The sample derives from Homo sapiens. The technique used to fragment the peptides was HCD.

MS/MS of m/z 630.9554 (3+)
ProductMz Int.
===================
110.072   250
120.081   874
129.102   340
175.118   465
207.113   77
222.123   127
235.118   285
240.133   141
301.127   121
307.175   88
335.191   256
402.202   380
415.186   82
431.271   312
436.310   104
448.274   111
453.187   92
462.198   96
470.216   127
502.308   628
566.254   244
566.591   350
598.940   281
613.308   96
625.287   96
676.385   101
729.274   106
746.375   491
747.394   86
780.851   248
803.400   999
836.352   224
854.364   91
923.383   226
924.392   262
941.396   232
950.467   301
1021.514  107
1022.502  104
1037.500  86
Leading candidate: PPHYEETSFGDEAQKR 0.90
Mods: none | Calculated mass: 1889.8544 Da | Precursor mass error: -5.3 ppm | Intensity explained: 73% | Cleavages seen: 8 of 15 | Protein's organism: Homo sapiens
Ion assignments:
- 110.072: Imm-H
- 120.081: Imm-F
- 175.118: y1
- 235.118: int. PH
- 301.127: int. HY
- 307.175: y5-H2O²⁺
- 402.202: y7²⁺
- 431.271: y3
- 462.198: b8-H2O²⁺
- 502.308: y4
- 566.254: y14³⁺
- 566.591: y14³⁺+i
- 625.287: parent-NH3³⁺
- 746.375: y6
- 803.400: y7
- 836.352: b7-H2O
- 854.364: b7
- 923.383: b8-H2O
- 924.392: b8-H2O+i
- 941.396: b8
- 950.467: y8
- 1037.500: y9